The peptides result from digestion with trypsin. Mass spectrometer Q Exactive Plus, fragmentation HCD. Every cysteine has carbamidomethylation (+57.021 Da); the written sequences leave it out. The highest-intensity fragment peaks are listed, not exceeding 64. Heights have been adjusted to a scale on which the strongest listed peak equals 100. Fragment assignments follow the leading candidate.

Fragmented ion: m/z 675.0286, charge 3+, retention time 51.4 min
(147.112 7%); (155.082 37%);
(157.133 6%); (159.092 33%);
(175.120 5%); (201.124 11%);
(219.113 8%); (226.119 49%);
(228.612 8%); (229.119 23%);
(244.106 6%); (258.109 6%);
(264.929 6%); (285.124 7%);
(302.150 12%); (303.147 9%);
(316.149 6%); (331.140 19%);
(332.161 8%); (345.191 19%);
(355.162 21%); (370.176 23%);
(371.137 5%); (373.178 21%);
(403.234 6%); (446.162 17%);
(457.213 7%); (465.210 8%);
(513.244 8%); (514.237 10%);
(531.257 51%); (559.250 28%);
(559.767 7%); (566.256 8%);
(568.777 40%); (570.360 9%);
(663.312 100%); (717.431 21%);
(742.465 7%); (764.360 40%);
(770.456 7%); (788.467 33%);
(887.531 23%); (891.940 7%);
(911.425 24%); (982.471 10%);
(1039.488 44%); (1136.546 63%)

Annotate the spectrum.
{"147.112": "y1", "465.210": "y4", "566.256": "y5", "663.312": "y6", "332.161": "y6^2", "764.360": "y7", "911.425": "y8", "982.471": "y9", "1039.488": "y10", "1136.546": "y11", "568.777": "y11^2", "570.360": "b6", "717.431": "b7", "788.467": "b8", "887.531": "b9", "201.124": "y2-NH3", "559.767": "y11-H2O^2", "770.456": "b8-H2O", "155.082": "internal PG", "219.113": "internal FA", "226.119": "internal PGA", "403.234": "internal ALFA"}

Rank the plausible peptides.
GKTVALFAVPGAFTPTCSAK - 99%

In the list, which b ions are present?
b6, b7, b8 and b9.

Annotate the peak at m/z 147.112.
m/z 147.112 is due to y1, that is, the last residue (K), charge 1+.